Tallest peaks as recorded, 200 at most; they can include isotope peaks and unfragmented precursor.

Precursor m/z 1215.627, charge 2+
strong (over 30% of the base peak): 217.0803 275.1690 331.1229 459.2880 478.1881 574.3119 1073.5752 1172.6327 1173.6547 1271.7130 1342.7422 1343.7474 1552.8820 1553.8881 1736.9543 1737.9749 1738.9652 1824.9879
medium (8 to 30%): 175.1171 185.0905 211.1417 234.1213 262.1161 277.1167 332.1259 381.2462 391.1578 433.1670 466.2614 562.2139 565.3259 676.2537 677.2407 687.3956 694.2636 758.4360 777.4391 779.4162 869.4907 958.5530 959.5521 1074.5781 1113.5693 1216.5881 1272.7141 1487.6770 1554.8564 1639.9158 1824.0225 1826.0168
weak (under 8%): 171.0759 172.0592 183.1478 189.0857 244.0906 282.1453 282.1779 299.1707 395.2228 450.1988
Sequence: SENFESPSPLAVVDSIAIDAIGAK - 99%
PTMs: none
Theoretical neutral mass: 2429.2326 Da
Explained intensity: 70%
Neutral mass: 2429.239 Da
Residues whose order the peaks leave open: S1-E2, E5-S6, P9-L10, S15-I16, A20-I21, G22-K24
Fragment ions:
275.1690,y_3
459.2880,y_5
574.3119,y_6
687.3956,y_7
758.4360,y_8
958.5530,y_10
1073.5752,y_11
1172.6327,y_12
1271.7130,y_13
1342.7422,y_14
1552.8820,y_16
1639.9158,y_17
1736.9543,y_18
217.0803,b_2
331.1229,b_3
478.1881,b_4
694.2636,b_6
676.2537,b_6-H2O
677.2407,b_6-NH3
189.0857,a_2
183.1478,int. PL-CO
185.0905,int. SP
211.1417,int. PL
234.1213,int. NF-CO
244.0906,int. EN
262.1161,int. NF
277.1167,int. FE
282.1779,int. PLA
381.2462,int. PLAV
391.1578,int. ENF
395.2228,int. PSPL
466.2614,int. PSPLA
565.3259,int. PSPLAV
332.1259,b_3 13C
959.5521,y_10 13C
1074.5781,y_11 13C
1272.7141,y_13 13C
1343.7474,y_14 13C
1553.8881,y_16 13C

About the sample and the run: The proteins had been digested by trypsin. The experiment used Q Exactive as its mass spectrometer.